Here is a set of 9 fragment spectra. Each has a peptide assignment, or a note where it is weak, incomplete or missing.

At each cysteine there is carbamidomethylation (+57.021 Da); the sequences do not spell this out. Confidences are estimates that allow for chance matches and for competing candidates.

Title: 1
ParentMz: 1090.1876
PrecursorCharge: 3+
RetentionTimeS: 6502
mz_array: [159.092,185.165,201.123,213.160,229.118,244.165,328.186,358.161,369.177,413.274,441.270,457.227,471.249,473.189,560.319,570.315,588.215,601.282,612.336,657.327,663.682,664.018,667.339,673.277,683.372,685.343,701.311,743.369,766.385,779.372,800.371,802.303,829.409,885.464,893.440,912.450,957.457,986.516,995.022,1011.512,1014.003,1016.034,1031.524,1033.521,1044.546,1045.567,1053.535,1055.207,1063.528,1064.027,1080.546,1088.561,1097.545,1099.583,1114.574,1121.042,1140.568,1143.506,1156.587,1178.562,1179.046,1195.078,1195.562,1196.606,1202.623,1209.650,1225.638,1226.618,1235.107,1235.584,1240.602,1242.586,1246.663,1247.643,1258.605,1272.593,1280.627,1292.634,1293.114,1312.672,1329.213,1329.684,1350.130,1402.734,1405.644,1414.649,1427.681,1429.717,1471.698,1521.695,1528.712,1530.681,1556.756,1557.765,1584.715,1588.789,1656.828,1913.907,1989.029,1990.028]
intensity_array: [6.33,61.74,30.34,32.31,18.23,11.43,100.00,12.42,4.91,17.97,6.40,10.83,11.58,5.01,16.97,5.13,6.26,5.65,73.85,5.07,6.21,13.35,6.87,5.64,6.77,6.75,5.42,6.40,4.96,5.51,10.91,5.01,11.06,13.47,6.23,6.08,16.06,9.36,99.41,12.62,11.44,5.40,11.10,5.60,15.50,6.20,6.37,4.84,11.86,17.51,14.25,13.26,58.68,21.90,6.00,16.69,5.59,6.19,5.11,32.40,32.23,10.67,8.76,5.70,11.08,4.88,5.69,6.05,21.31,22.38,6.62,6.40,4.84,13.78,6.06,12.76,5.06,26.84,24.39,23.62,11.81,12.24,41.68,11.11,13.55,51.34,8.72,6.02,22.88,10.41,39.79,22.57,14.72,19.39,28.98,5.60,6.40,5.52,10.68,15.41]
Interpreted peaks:
328.186,b3
612.336,y6
185.165,a2
1097.545,y11
1414.649,y26^2
1350.130,y25^2
1528.712,y28^2
1178.562,y22^2
213.160,b2
201.123,int ID-28
1292.634,y24^2
1312.672,y13
1235.107,y23^2
1557.765,y15 iso1
229.118,int ID
413.274,a4
1064.027,y20^2 iso1
1121.042,y21^2
957.457,y18^2
1556.756,y15
1405.644,y26-18^2
885.464,y9
358.161,int DIE
1063.528,y20^2
471.249,int IDIE
1014.003,y19^2
244.165,y2
800.371,b7
457.227,int DVIE
1427.681,y14
667.339,b6-18
683.372,y7
685.343,b6
441.270,b4
1242.586,b11
1143.506,b10
1225.638,y12
1913.907,y18
570.315,b5
473.189,int DIED
369.177,int PPSS
Assignment: VIDIEDDLDDVIEEVEDSKPDTTAPPSSPK
Match confidence: secure
Mods: none; Calculated mass: 3267.5406 Da; From protein: Calnexin (CANX, P27824)

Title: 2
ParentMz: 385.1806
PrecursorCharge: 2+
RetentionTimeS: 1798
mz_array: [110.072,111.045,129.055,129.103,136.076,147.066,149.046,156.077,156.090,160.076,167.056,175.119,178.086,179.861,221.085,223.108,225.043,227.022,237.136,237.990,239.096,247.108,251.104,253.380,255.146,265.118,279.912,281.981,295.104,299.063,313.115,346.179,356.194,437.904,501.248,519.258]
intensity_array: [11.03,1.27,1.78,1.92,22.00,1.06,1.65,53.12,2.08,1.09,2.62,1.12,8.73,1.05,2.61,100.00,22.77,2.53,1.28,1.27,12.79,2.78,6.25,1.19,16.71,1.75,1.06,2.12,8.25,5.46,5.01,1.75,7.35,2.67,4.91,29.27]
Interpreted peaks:
223.108,a2
156.077,y1
519.258,y4
136.076,imm Y
255.146,y2
110.072,imm H
356.194,y3
251.104,b2
501.248,y4-18
247.108,int YT-18
265.118,int YT
237.136,y2-18
Assignment: SYYTVH
Match confidence: probable
Mods: none; Calculated mass: 768.3443 Da; From protein: Tyrosine-protein phosphatase non-receptor type 2 (PTPN2, P17706)

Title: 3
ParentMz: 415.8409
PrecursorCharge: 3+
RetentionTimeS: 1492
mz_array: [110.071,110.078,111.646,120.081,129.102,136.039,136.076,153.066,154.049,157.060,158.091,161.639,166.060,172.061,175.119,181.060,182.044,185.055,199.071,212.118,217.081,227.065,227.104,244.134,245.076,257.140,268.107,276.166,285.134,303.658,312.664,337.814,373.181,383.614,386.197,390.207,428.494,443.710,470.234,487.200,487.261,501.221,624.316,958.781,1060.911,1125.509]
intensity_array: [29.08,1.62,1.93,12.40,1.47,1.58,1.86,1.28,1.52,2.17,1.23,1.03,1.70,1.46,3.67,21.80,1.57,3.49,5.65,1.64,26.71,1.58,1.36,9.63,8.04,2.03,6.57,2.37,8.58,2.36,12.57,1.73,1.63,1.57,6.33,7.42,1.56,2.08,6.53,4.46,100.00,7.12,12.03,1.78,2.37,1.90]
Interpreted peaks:
487.261,y4
110.071,imm H
217.081,a2
312.664,y5^2
120.081,imm F
624.316,y5
244.134,y4^2
285.134,int FH
245.076,b2
390.207,y3
501.221,y8^2
470.234,y4-17
386.197,y6^2
175.119,y1
276.166,y2
303.658,y5-18^2
443.710,y7^2
257.140,int FH-28
373.181,y3-17
227.065,b2-18
158.091,y1-17
Assignment: DEDDFHPNTR
Match confidence: secure
Mods: none; Calculated mass: 1244.5058 Da; From protein: Ubiquitin-like protein 7 (UBL7, Q96S82)

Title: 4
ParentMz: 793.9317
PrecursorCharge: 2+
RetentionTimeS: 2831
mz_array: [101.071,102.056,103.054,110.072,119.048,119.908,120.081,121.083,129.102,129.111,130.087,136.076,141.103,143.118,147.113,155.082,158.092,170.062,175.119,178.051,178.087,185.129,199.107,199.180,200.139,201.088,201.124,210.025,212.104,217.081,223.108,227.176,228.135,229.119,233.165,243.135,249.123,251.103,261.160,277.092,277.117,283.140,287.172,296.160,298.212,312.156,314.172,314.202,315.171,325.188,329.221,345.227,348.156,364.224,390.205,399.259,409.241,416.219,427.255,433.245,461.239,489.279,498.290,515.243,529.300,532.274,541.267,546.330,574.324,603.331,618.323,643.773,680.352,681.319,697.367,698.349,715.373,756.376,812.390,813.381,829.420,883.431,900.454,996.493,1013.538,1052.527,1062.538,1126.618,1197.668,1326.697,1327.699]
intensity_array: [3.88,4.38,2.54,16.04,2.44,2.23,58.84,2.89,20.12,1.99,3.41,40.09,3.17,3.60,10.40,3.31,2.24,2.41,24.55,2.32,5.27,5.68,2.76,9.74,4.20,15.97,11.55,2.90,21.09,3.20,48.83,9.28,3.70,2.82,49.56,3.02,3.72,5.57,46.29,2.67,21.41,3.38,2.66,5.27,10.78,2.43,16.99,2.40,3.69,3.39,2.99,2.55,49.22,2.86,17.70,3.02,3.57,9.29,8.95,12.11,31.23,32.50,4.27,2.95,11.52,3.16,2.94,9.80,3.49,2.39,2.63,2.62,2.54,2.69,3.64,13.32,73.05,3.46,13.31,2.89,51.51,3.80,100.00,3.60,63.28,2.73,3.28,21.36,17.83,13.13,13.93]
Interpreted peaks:
900.454,y9
715.373,y7
1013.538,y10
120.081,imm F
829.420,y8
233.165,a2
348.156,int FEA
261.160,b2
489.279,y5
461.239,b4
175.119,y1
277.117,int FE
1126.618,y11
212.104,int NP
1197.668,y12
390.205,b3
314.172,int EAL
201.088,int EA
1327.699,y13 iso1
698.349,y7-17
812.390,y8-17
1326.697,y13
433.245,a4
298.212,int ALL
546.330,a5
199.180,int LL-28
227.176,int LL
427.255,int EALL
185.129,int AL
296.160,int EAL-18
102.056,imm E
883.431,y9-17
249.123,int FE-28
697.367,y7-18
574.324,b5
283.140,int ANP
121.083,imm F iso1
618.323,y6
345.227,y3
158.092,y1-17
Assignment: IFEALLANPEGSGLR
Match confidence: secure
Mods: none; Calculated mass: 1585.8464 Da; From protein: Transmembrane and coiled-coil domain-containing protein 2 (TMCO2, Q7Z6W1)

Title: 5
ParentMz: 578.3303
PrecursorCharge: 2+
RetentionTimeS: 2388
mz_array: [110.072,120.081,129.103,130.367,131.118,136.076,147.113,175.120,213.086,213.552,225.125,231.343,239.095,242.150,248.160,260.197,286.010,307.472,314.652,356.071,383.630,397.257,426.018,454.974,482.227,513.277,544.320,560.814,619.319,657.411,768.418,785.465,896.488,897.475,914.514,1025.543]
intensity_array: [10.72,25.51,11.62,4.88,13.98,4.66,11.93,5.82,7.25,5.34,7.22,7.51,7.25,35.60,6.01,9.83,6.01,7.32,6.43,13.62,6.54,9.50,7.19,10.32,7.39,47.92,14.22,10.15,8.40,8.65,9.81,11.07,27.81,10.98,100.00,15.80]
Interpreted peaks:
914.514,y7
513.277,y8-17^2
242.150,b2
896.488,y7-18
120.081,imm F
1025.543,y8-17
544.320,y4
147.113,y1
129.103,y1-18
785.465,y6
897.475,y7-17
110.072,imm H
260.197,y2
397.257,y3
657.411,y5
482.227,b4-17
225.125,b2-17
Assignment: IQEQLFHIK
Match confidence: secure
Mods: none; Calculated mass: 1154.6448 Da; From protein: Protein associated with UVRAG as autophagy enhancer (RUBCNL, Q9H714)

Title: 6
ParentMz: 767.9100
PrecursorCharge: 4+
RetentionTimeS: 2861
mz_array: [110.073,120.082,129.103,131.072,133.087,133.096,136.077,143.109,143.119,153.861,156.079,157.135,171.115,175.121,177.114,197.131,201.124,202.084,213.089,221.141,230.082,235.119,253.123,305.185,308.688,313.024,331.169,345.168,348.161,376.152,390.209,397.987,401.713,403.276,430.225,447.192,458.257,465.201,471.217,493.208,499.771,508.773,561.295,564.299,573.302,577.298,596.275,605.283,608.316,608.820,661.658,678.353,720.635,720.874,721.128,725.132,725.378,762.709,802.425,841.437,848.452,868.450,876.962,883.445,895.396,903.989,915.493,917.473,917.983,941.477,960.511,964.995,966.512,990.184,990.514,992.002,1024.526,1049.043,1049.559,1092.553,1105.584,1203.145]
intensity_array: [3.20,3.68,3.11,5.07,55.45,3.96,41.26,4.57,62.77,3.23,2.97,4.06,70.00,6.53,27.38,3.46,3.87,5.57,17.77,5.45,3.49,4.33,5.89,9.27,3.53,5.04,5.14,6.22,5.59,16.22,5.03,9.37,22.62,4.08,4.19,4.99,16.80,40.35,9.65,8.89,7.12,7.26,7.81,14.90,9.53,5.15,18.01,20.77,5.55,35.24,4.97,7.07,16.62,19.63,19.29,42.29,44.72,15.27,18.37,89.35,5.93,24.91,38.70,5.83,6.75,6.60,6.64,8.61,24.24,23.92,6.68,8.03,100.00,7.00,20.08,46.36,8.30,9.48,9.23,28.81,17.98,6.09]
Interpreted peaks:
966.512,y25^3
841.437,b8-18
171.115,b2
143.119,a2
990.514,y26^3 iso1
990.184,y26^3
430.225,b8^2
110.073,imm H
Assignment: VAPDEHPILLTEAPLNPKINREKMTQI as its M+1 isotope
Match confidence: outside chance
Next best: VAPDEHPILLTEAPLNPKINREKMTQ[+0.9840]I (outside chance); VAPDEHPILLTEAPLN[+0.9840]PKINREKMTQI (outside chance)

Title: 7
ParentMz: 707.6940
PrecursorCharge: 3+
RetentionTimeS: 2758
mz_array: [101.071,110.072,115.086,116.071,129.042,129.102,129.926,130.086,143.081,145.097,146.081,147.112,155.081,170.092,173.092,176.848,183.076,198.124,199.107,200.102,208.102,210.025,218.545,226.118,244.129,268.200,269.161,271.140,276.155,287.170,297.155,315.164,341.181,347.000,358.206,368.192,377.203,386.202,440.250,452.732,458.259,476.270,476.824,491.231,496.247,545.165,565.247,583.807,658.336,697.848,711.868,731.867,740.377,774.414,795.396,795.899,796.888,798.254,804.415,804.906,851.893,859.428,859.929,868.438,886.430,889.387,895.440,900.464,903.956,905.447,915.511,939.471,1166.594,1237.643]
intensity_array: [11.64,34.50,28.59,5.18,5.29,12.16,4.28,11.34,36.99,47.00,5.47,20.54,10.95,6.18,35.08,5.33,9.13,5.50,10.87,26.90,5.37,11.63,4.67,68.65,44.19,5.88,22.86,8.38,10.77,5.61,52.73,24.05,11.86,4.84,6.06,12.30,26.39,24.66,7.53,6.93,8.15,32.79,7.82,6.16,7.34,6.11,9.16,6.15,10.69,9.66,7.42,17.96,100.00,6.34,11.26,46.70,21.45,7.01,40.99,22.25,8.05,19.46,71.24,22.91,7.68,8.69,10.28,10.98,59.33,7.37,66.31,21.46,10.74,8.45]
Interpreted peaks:
740.377,y15^2
859.929,y17-17^2
226.118,b3-18
915.511,y9
903.956,y18^2
297.155,b4-18
145.097,int AT-28
795.899,y16-17^2
244.129,b3
804.415,y16^2
143.081,b2
173.092,int AT
110.072,imm H
476.270,y4
115.086,a2
200.102,int AQ
377.203,y3
386.202,b5
315.164,b4
868.438,y17^2
939.471,y19^2
147.112,y1
859.428,y17-18^2
731.867,y15-17^2
368.192,b5-18
129.102,y1-18
341.181,int PTAA
101.071,imm Q
130.086,y1-17
795.396,y16-18^2
155.081,int AT-18
199.107,int PT
276.155,y2
895.440,y18-17^2
1237.643,y12
271.140,int AAQ
458.259,y9^2
440.250,int PTAAV
711.868,y14^2
496.247,b6-18
583.807,y11^2
358.206,a5
287.170,a4
Assignment: AATAAQQGGQANHPTAAVVTEK
Match confidence: secure
Mods: none; Calculated mass: 2120.0610 Da; From protein: Signal transducer and activator of transcription 3 (STAT3, P40763)

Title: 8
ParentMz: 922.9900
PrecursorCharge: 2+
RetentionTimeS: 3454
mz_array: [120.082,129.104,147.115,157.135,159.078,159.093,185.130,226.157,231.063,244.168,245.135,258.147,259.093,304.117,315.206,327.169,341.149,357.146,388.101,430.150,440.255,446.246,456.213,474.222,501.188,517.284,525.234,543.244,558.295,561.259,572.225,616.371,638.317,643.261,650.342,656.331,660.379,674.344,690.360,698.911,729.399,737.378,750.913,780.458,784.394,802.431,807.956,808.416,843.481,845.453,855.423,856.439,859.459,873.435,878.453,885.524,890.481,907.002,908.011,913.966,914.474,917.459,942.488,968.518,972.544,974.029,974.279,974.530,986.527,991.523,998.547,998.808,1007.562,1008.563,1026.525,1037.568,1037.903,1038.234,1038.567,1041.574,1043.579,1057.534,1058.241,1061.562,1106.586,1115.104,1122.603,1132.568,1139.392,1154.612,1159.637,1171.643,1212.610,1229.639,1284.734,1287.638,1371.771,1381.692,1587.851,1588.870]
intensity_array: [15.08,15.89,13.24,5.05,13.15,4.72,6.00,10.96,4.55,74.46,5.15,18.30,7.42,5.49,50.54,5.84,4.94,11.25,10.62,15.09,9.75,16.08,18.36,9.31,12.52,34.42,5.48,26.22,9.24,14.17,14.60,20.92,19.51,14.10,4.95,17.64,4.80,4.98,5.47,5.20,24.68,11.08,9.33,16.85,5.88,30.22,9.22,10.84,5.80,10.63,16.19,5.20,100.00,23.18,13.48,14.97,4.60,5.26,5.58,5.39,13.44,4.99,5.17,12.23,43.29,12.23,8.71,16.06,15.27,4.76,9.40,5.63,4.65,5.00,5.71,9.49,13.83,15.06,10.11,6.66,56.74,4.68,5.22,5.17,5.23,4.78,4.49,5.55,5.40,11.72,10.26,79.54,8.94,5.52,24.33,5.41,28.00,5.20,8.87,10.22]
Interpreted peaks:
859.459,y8
1171.643,y11
244.168,y2
1043.579,y10
315.206,y3
972.544,y9
517.284,y5
802.431,y7
1371.771,y13
543.244,b6-18
1284.734,y12
873.435,b9
456.213,b5-18
258.147,b3
656.331,b7-18
855.423,b9-18
446.246,y4
129.104,y1-18
986.527,b10
561.259,b6
914.474,precursor-17^2
147.115,y1
159.078,b2
968.518,b10-18
1154.612,y11-17
226.157,y2-18
750.913,y14^2
474.222,b5
1212.610,b12-17
1587.851,y15
185.130,int AL
784.394,b8-18
327.169,b4-18
1026.525,b11-17
1229.639,b12
304.117,int SES
157.135,int AL-28
674.344,b7
159.093,imm W
Assignment: SAVSESIQALGWVAMAPK
Match confidence: secure
Mods: none; Calculated mass: 1843.9502 Da; From protein: Adenylyl cyclase-associated protein 1 (CAP1, Q01518)

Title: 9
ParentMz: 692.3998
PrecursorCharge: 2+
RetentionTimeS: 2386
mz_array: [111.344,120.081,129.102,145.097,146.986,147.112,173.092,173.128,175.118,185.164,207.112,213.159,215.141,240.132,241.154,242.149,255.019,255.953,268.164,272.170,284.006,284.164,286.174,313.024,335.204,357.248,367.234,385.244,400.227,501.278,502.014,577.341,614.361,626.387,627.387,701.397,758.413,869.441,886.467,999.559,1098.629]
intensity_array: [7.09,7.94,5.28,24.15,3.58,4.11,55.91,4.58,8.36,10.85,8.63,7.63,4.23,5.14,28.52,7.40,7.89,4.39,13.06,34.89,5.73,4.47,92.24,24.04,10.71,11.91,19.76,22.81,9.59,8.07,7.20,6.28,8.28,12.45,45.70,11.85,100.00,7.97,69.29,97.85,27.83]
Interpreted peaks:
758.413,y7
999.559,y9
286.174,b3
886.467,y8
173.092,b2
272.170,y2
1098.629,y10
145.097,a2
385.244,b4
367.234,b4-18
268.164,b3-18
626.387,b6
357.248,a4
701.397,y6
185.164,int LV-28
400.227,y3
175.118,y1
614.361,y5
501.278,y4
869.441,y8-17
213.159,int LV
242.149,int LQ
Assignment: TALVLQGSLTQPR
Match confidence: secure
Mods: none; Calculated mass: 1382.7882 Da; From protein: Ubiquitin conjugation factor E4 B (UBE4B, O95155)

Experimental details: Material from Homo sapiens was analysed. Dissociation method: HCD.